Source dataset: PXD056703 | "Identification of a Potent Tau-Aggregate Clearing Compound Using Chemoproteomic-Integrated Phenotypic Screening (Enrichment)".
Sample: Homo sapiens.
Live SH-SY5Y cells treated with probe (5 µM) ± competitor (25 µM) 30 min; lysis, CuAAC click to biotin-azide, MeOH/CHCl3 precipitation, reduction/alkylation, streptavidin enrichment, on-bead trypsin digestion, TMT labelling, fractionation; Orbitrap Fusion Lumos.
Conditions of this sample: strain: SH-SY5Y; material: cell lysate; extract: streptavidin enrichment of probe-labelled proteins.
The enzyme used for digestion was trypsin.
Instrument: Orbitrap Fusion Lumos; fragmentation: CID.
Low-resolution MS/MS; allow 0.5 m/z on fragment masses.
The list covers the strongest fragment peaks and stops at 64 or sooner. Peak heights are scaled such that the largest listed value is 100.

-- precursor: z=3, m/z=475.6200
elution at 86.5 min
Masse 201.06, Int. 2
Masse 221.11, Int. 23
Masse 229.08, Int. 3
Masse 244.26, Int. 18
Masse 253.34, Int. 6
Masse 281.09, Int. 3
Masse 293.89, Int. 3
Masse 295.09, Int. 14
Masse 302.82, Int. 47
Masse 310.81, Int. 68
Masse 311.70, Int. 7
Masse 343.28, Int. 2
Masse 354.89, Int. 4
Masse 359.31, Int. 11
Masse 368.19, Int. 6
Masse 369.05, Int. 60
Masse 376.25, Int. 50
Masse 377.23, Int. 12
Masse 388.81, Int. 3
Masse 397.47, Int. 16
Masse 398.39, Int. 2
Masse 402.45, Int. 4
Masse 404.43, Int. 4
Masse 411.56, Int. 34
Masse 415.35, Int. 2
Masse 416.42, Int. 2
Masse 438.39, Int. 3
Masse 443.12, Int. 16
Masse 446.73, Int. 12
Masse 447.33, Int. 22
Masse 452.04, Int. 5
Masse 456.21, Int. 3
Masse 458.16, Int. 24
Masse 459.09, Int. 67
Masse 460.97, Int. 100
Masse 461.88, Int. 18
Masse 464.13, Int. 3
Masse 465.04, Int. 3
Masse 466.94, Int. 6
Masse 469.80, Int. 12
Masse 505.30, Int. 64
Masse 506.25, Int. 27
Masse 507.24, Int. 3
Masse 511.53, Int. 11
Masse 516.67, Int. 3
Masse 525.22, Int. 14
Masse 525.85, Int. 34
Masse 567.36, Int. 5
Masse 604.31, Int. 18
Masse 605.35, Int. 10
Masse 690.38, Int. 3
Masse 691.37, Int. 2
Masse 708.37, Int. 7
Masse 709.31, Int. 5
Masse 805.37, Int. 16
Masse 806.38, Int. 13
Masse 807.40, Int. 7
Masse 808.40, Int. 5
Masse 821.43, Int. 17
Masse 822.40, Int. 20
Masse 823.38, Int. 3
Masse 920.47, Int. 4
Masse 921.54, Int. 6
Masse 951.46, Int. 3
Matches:
#1 GWHTILIVEK(+229.16), 0.99
Mods: a TMT 6/10/11-plex tag on K10; Elemental formula: C65[13C]4H110N15[15N]O16; Theoretical neutral mass: 1423.8390 Da; Share of listed intensity explained: 43%; Backbone bonds with an ion: 4 of 9; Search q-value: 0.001; From protein: Serine/threonine-protein kinase Nek9 (NEK9, Q8TD19); Observed mass: 1423.838 Da; Order taken from the database: G1-L6
Assigned peaks: 302.82 = y3^2+; 354.89 = b6^2+; 359.31 = y4^2+ or y1-NH3; 376.25 = y1; 377.23 = y1 iso1; 411.56 = b7^2+; 460.97 = b8^2+; 469.80 = parent-H2O^3+; 505.30 = y2; 506.25 = y2 iso1; 525.22 = b9^2+; 604.31 = y3; 690.38 = b6-H2O; 708.37 = b6; 821.43 = b7; 920.47 = b8